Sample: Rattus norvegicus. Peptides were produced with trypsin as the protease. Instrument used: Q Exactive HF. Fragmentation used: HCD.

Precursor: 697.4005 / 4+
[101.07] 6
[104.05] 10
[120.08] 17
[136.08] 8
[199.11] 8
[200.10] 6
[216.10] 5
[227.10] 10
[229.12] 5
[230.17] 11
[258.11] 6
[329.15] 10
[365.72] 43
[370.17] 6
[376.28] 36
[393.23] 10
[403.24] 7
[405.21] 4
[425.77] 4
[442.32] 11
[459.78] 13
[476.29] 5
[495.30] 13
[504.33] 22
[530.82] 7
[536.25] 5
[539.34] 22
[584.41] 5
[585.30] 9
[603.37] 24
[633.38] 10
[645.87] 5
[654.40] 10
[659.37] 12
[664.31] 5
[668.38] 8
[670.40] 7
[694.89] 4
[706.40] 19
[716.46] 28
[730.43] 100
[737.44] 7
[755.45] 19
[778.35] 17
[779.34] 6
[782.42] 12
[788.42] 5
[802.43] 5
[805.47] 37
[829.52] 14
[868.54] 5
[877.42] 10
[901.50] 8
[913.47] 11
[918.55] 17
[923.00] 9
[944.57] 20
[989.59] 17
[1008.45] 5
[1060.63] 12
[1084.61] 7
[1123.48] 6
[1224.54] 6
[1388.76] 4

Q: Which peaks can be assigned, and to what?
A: 101.07 (immonium Q), 120.08 (immonium F), 199.11 (internal PE-CO), 200.10 (internal AQ), 216.10 (internal QS), 227.10 (internal PE), 229.12 (internal EV), 230.17 (cleaved tag), 258.11 (internal QE), 329.15 (internal AQE), 365.72 (y4^2), 376.28 (y1), 504.33 (y2), 633.38 (y3), 706.40 (b4), 730.43 (y4), 805.47 (b5), 918.55 (b6), 989.59 (b7), 1060.63 (b8), 1388.76 (b11)

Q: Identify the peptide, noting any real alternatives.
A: (tmt)-FLSEVLAAQEAQSQLLVPEQK(tmt)
P(correct): 0.99
Other candidates: none found
Probably mixed in: (tmt)-VIPDTLTDMVNQMTER (3+), giving 405.21 (y3), 442.32 (b2), 536.25 (y4), 654.40 (b4), 664.31 (y5), 755.45 (b5), 778.35 (y6), 868.54 (b6), 877.42 (y7), 1084.61 (b8), 1123.48 (y9), 1224.54 (y10)